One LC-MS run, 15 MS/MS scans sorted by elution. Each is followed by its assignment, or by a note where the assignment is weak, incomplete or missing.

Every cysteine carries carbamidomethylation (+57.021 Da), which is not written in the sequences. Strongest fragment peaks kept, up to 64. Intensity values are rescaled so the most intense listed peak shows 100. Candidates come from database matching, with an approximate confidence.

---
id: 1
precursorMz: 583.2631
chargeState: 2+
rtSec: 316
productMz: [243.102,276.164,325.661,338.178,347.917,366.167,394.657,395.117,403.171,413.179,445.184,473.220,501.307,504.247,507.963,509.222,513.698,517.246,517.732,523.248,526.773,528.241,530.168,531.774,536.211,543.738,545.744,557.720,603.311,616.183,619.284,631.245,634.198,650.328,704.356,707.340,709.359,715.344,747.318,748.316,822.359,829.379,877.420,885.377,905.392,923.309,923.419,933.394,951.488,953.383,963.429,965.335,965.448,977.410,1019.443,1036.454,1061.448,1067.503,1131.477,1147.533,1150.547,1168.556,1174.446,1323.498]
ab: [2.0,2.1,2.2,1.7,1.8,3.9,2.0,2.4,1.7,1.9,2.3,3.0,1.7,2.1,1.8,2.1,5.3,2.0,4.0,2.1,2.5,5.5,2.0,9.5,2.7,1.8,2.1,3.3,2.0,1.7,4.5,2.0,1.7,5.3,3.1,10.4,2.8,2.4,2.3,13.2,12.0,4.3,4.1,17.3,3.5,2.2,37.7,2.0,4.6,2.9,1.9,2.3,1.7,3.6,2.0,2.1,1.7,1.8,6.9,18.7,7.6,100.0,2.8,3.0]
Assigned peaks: 276.164 y2, 650.328 y5, 325.661 y5++, 707.340 y6, 822.359 y7, 923.419 y8, 243.102 b2, 403.171 y7-NH3++, 905.392 y8-H2O, 517.246 y9-H2O++, 517.732 y9-NH3++
Top hit: NQTDGPNYTR (confidence 0.85)
Modified residues: none
Formula: C47H72N16O19
Residues whose order the peaks leave open: N1-Q2, P6-Y8, T9-R10

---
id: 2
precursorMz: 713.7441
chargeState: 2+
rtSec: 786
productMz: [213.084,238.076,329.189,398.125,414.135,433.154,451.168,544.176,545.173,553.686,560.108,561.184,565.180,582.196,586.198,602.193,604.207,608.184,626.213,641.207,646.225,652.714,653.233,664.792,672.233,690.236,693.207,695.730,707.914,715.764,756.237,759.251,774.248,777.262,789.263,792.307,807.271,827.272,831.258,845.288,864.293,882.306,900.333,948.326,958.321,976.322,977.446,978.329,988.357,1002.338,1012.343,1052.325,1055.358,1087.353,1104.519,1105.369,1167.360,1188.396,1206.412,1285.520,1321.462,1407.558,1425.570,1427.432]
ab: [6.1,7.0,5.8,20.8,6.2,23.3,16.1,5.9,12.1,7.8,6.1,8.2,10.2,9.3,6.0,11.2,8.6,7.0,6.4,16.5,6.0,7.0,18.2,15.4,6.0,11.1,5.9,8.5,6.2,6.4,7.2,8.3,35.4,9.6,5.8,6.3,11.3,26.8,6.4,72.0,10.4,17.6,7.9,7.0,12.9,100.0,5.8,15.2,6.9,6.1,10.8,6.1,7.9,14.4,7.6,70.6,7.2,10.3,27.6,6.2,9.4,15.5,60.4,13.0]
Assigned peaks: 451.168 y4, 582.196 y5, 653.233 y6, 882.306 y9, 545.173 b6, 602.193 b7, 774.248 b9, 845.288 b10, 976.322 b11, 1105.369 b12, 1206.412 b13, 1321.462 b14, 433.154 y4-H2O, 807.271 y8-H2O, 864.293 y9-H2O, 398.125 b5-H2O, 641.207 b8-H2O, 756.237 b9-H2O, 827.272 b10-H2O, 958.321 b11-H2O, 1087.353 b12-H2O, 1188.396 b13-H2O, 948.326 a11
Top hit: EGGGDEGGDAMETDS (confidence 0.95)
Modified residues: none
Formula: C52H79N15O30S
Residues whose order the peaks leave open: E1-E6, G8-D9

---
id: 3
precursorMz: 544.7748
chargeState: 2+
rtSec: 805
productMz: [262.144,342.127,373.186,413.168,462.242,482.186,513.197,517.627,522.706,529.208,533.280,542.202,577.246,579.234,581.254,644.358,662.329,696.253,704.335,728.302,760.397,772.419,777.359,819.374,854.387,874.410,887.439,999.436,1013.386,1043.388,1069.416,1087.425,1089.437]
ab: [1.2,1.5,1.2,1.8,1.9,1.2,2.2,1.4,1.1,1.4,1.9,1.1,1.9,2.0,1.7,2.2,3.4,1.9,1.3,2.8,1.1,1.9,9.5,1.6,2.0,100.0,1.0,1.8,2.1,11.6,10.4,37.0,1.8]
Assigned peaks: none
Top hit: not identified

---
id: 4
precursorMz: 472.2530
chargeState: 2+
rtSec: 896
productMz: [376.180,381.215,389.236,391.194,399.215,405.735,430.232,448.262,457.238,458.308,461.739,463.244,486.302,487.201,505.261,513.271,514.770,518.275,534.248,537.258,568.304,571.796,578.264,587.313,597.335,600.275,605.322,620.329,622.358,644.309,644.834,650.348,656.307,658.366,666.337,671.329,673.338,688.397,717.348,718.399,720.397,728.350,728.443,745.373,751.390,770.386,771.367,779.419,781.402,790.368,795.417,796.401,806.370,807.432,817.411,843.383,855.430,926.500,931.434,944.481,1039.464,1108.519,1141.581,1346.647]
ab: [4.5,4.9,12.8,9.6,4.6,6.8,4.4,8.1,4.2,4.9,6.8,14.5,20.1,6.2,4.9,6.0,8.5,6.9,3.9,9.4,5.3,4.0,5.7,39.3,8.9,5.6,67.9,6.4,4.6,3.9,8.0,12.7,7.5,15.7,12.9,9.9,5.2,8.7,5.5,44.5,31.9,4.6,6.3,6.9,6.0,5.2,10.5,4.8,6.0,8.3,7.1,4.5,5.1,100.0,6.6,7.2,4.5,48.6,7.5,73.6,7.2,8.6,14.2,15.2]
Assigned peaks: 389.236 y3, 518.275 y4, 605.322 y5, 718.399 y6, 587.313 y5-H2O, 537.258 b5-H2O, 650.348 b6-H2O, 463.244 prec-H2O++
Top hit: QPLSELEK (confidence 0.75)
Likely interfering peptide: HSDFLAVR (2+), giving 458.308 y4, 600.275 b5, 770.386 b7, 807.432 y7

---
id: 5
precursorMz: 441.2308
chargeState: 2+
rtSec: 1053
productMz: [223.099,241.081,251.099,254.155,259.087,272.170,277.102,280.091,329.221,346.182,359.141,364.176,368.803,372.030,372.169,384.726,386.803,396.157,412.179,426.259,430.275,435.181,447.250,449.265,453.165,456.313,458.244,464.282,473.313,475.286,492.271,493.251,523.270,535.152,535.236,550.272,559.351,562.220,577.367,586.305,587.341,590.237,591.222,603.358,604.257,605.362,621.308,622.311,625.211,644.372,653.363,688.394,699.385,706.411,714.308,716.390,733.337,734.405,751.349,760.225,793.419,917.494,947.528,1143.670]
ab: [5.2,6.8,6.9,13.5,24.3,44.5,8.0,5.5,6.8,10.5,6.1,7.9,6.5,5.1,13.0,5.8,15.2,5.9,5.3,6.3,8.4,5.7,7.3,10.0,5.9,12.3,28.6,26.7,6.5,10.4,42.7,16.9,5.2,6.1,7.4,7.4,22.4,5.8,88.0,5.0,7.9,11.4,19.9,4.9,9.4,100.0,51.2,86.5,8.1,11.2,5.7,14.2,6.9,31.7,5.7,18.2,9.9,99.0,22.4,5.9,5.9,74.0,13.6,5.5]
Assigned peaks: none
Top hit: unassigned

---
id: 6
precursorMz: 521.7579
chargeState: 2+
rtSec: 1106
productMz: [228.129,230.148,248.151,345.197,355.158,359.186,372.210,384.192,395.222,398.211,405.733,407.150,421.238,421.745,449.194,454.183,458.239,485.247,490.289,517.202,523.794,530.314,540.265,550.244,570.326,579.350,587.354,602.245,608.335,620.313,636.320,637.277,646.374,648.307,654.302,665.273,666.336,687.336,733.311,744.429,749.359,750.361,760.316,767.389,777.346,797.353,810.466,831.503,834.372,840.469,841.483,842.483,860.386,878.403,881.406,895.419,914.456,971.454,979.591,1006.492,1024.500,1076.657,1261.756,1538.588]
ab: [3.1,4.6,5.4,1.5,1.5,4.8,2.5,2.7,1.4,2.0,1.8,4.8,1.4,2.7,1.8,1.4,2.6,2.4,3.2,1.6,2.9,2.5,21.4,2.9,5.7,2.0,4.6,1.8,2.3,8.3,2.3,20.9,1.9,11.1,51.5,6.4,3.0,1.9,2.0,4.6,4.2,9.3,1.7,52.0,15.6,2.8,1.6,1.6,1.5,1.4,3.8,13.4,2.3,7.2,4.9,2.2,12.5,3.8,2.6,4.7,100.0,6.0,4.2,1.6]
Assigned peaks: 540.265 y4, 654.302 y5, 767.389 y6, 384.192 y6++, 914.456 y7, 230.148 y2-H2O, 359.186 y3-H2O, 637.277 y5-NH3, 750.361 y6-NH3, 485.247 b4-H2O, 648.307 b5-H2O, 777.346 b6-H2O, 878.403 b7-H2O
Top hit: QFLNYETK (confidence 0.99)
Modified residues: none
Formula: C48H71N11O15
Residues whose order the peaks leave open: Y5-K8

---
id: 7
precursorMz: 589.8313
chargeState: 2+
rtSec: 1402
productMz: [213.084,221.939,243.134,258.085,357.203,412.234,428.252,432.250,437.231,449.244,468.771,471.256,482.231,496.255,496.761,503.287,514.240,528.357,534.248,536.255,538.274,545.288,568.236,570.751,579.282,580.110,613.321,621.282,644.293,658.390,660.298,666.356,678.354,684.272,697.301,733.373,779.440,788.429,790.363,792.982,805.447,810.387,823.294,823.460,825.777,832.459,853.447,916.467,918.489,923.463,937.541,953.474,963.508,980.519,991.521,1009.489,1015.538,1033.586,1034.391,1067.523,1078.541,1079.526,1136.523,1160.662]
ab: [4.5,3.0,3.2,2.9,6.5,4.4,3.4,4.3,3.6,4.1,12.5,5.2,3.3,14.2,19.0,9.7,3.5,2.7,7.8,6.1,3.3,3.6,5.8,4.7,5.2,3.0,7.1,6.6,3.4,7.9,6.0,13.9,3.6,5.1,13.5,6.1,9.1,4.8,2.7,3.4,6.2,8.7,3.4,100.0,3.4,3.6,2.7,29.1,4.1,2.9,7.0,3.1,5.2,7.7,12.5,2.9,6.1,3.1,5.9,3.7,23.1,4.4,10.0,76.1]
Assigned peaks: 613.321 y5, 823.460 y7, 412.234 y7++, 468.771 y8++, 243.134 b2, 832.459 b7, 805.447 y7-H2O
Top hit: EIIPIHEISK (confidence 0.30)

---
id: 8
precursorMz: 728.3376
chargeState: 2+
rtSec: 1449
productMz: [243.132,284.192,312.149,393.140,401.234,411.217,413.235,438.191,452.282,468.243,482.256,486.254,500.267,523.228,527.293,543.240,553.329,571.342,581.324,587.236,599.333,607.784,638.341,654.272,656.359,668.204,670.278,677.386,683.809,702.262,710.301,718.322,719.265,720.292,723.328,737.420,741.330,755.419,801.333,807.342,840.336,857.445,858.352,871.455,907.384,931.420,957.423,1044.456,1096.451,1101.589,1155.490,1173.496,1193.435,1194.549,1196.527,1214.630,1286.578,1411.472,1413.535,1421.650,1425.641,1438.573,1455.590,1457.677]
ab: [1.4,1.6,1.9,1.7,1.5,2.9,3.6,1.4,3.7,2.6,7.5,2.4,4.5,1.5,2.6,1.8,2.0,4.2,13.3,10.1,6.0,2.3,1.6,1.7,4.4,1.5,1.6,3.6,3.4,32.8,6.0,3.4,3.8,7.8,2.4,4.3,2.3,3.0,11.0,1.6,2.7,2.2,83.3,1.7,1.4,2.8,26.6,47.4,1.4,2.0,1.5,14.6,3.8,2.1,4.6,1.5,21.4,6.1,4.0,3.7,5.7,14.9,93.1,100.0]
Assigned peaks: none
Top hit: none found

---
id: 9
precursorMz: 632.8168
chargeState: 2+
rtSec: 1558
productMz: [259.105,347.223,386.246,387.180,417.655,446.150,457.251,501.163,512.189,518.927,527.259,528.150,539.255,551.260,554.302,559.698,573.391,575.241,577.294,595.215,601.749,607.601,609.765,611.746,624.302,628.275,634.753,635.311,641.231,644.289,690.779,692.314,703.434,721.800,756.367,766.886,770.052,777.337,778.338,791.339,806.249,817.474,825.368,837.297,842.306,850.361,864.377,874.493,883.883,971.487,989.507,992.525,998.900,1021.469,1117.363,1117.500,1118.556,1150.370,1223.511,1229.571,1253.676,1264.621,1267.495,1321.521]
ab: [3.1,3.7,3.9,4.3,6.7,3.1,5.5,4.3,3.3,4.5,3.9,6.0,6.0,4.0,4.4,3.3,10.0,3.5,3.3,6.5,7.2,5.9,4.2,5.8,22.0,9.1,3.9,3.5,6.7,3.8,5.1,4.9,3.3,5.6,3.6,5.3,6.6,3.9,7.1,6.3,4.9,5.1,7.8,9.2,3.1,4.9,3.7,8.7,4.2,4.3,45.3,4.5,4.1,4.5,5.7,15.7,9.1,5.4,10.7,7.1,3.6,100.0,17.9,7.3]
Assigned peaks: 347.223 y3, 573.391 y5, 817.474 y7, 874.493 y8, 989.507 y9, 1118.556 b10, 971.487 y9-H2O, 259.105 b2-NH3, 624.302 prec-NH3++
Top hit: FQDGDEIILSK (confidence 0.80)

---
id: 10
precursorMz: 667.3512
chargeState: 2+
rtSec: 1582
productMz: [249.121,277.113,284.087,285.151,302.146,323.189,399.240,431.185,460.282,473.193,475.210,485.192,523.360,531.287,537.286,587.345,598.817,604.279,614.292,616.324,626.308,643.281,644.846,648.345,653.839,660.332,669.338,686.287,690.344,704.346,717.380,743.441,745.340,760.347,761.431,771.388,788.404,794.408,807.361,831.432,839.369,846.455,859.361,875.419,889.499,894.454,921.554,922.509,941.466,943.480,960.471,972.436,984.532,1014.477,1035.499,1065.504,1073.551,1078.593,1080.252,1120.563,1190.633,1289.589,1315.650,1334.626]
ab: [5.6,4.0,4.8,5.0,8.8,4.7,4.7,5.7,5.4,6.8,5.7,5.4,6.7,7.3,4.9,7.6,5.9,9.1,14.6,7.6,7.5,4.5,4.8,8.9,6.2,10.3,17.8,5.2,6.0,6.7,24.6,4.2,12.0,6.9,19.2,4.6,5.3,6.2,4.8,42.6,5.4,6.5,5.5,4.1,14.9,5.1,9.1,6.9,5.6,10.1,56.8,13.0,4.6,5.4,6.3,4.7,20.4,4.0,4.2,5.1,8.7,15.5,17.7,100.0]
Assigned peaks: 460.282 y4, 717.380 y6, 831.432 y7, 960.471 y8, 1073.551 y9, 537.286 y9++, 473.193 internal NQET
Top hit: FILENQETIAR (confidence 0.90)
Modified residues: none
Formula: C59H96N16O19
Residues whose order the peaks leave open: F1-I2, Q6-E7, T8-R11

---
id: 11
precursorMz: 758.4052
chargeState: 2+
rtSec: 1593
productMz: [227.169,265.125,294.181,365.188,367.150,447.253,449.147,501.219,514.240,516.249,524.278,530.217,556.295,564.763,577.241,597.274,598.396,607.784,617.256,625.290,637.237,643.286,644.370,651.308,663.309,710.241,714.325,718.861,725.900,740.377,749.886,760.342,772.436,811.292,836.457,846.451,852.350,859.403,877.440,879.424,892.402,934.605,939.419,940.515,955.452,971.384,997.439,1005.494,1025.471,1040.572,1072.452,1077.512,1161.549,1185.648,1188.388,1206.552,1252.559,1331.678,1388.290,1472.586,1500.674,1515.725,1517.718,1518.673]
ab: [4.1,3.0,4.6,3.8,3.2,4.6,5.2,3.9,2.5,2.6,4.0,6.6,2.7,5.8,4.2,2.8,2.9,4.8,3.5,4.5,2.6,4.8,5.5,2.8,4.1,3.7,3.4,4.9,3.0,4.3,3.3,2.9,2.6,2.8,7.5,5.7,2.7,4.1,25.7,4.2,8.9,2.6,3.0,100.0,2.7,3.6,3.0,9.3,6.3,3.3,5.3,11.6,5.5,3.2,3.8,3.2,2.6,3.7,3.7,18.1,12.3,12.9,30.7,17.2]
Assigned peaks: 644.370 y6, 772.436 y7, 940.515 y9, 1331.678 y12, 1185.648 y11-NH3, 749.886 prec-NH3++
Top hit: AIEYVPAQSIAPTR (confidence 0.30)

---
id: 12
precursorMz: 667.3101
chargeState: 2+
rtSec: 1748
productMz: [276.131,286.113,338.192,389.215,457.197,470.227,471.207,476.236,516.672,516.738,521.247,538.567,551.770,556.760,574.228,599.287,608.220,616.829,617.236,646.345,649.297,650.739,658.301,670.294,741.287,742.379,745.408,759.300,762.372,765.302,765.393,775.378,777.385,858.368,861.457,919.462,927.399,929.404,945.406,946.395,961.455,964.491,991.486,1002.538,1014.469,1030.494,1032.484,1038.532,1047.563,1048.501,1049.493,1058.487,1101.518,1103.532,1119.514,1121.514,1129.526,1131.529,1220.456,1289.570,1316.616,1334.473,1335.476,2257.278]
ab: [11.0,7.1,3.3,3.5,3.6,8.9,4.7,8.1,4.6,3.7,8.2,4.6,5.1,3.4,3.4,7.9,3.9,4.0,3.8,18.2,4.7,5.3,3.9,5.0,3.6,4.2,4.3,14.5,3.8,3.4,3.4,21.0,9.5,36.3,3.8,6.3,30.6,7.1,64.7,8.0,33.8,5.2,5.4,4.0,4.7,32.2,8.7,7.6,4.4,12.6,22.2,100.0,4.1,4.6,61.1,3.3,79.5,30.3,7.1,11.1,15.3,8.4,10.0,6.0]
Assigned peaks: 646.345 y6, 775.378 y7, 961.455 y8, 1048.501 y9, 1119.514 y10, 1030.494 y9-H2O, 1101.518 y10-H2O, 670.294 b6-H2O, 658.301 prec-H2O++
Top hit: DVASWEDVEGVK (confidence 0.85)
Modified residues: none
Formula: C58H88N14O22
Residues whose order the peaks leave open: D1-V2, D7-K12

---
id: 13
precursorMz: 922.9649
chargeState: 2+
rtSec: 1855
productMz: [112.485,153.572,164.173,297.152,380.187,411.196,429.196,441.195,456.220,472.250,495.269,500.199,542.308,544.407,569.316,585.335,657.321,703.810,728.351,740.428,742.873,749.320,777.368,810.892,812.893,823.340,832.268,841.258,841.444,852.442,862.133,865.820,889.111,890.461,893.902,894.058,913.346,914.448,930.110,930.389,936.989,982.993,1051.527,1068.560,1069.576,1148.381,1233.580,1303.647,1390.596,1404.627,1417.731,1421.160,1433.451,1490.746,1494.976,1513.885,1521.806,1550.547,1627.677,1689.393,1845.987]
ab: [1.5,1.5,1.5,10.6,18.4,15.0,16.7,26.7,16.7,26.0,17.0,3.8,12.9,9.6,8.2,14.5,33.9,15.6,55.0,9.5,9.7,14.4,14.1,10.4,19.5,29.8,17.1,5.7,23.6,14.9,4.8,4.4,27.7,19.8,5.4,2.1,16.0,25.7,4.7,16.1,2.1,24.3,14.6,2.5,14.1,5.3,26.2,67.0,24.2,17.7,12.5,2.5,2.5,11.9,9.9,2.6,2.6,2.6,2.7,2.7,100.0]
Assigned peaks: 777.368 y7, 890.461 y8, 1303.647 y12, 728.351 b8, 841.444 b9, 1068.560 b11, 411.196 b5-H2O, 1051.527 b11-NH3, 914.448 prec-NH3++
Top hit: AATNALADINIDSTAEVR (confidence 0.35)

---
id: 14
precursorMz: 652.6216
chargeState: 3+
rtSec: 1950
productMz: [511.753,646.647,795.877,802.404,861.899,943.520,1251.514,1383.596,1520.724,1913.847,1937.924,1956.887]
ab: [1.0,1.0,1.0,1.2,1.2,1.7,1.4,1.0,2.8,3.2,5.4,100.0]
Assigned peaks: none
Top hit: unassigned

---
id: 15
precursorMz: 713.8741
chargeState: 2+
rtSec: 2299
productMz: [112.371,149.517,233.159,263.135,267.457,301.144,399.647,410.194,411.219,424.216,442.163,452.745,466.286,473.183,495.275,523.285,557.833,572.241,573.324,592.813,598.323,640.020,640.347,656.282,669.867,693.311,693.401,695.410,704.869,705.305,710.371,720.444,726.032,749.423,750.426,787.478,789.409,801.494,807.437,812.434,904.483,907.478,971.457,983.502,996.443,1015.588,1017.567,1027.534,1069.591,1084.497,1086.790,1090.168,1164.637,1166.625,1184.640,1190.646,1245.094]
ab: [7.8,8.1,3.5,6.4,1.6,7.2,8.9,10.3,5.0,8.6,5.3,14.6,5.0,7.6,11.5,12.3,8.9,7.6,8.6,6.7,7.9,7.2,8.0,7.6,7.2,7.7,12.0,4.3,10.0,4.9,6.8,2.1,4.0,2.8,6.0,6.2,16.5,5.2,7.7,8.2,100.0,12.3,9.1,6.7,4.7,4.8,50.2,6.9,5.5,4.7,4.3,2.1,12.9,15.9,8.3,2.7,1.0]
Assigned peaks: 807.437 y7, 904.483 y8, 452.745 y8++, 1017.567 y9, 1164.637 y10, 263.135 b2, 523.285 b4, 789.409 y7-H2O, 704.869 prec-H2O++
Top hit: VYFLPVTADFVR (confidence 0.50)

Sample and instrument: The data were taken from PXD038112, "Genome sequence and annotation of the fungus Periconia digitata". The sample was obtained from Periconia digitata. Conditions of this sample: strain: Y3 (CNCM I-4278); material: mycelium. The digesting enzyme was trypsin. Recorded on timsTOF Pro.